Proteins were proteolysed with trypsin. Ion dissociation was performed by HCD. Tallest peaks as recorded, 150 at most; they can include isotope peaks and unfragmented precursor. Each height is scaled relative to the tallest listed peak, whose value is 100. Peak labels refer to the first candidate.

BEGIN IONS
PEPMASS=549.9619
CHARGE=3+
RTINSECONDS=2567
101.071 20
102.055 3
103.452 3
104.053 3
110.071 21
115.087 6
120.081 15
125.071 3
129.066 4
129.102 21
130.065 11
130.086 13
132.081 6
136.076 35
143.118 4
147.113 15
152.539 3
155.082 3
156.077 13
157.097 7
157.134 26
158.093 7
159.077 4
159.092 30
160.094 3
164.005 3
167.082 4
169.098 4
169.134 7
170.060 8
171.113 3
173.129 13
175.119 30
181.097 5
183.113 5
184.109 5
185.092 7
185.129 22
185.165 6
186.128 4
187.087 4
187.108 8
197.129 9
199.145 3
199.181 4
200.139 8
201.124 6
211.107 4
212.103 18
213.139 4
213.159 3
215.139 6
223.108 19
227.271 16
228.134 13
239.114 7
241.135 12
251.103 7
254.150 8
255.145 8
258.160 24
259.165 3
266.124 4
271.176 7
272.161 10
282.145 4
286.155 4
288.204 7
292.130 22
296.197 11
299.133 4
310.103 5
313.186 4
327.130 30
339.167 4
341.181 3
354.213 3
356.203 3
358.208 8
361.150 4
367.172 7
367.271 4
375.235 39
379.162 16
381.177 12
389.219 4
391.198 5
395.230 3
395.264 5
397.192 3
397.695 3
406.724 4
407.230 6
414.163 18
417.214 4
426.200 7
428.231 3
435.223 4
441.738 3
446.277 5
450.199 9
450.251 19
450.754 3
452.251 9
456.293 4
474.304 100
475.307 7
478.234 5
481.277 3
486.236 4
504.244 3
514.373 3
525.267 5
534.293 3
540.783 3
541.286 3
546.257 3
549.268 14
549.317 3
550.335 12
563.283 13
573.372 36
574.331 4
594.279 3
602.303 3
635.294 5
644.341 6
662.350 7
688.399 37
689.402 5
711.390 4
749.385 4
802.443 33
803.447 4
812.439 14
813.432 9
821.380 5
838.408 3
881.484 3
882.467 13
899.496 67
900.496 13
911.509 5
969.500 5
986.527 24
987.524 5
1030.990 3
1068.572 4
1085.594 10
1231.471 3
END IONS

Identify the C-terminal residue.
R (arginine).

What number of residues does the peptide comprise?
A total of 15 residues.

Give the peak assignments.
y4 (474.304), y8 (899.496), y3 (375.235), y6 (688.399), y5 (573.372), Y immonium (136.076), y7 (802.443), y1 (175.119), PND internal (327.130), a2 (157.134), y9 (986.527), b2 (185.129), YQ internal (292.130), Q immonium (101.071), y8^2 (450.251), SY-CO internal (223.108), SPND internal (414.163), PN internal (212.103), SYQ internal (379.162), QV internal (228.134), SI-CO internal (173.129), b5 (563.283), y8 isotope (900.496), y8-NH3 (882.467), b3 (272.161), y10 (1085.594), ASYQ internal (450.199), VS internal (187.108), b3-H2O (254.150), QV-CO internal (200.139), y3-NH3 (358.208), SY internal (251.103), b6 (662.350), y2 (288.204), y4 isotope (475.307), SP-CO internal (157.097), PNDV internal (426.200), y1-NH3 (158.093), y2-NH3 (271.176), SP internal (185.092), SI internal (201.124), a4 (407.230), b6-H2O (644.341), SI-H2O internal (183.113), y6 isotope (689.402), PN-CO internal (184.109), y9-NH3 (969.500), y9 isotope (987.524), SYQV internal (478.234), YQV internal (391.198), PNDVV internal (525.267), AS internal (159.077), y7 isotope (803.447), SPN internal (299.133), SYQ-H2O internal (361.150), y10-NH3 (1068.572), y4-H2O (456.293), b4-H2O (417.214), b7 (749.385), SP-H2O internal (167.082), b4 (435.223), VS-H2O internal (169.098), y8^2 isotope (450.754), b5-NH3 (546.257), y8-H2O (881.484), y8-NH3^2 (441.738), VV internal (199.145), y10-H2O^2 (534.293)

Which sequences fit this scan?
IASYQVSPNDVVSIR
Confidence: 99%

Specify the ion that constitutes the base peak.
Assignment for m/z 474.304: y4, i.e. the last 4 residues (VSIR), charge 1+.